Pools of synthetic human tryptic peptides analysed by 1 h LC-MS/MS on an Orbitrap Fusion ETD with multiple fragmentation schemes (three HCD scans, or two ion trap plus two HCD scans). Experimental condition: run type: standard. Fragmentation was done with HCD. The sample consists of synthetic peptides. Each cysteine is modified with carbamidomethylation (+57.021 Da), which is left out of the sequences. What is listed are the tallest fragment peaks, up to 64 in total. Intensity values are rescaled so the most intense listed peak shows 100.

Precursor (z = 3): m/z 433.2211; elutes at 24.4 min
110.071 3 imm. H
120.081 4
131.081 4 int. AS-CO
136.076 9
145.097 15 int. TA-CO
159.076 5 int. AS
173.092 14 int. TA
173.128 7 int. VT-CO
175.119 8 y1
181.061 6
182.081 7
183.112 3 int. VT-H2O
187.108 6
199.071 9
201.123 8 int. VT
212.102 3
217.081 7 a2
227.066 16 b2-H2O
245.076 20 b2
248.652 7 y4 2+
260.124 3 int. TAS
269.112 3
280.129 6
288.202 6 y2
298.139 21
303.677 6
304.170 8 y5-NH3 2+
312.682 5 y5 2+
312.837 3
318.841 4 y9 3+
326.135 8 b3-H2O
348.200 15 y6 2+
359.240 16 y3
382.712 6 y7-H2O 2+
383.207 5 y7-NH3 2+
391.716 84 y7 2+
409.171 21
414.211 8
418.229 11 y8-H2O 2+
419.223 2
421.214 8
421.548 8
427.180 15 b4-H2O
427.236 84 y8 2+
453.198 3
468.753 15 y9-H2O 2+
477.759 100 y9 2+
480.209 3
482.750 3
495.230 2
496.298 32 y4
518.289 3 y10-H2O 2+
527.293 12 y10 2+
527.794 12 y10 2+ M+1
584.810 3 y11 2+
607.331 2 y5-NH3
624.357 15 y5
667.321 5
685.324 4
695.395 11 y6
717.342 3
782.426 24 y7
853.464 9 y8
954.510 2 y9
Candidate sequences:
#1 EDVTASAQHALR - 99%
Elemental formula: C53H88N18O20
Monoisotopic mass: 1296.6422 Da
Share of listed intensity explained: 80%
Observed mass: 1296.641 Da
Order not shown by the fragments: none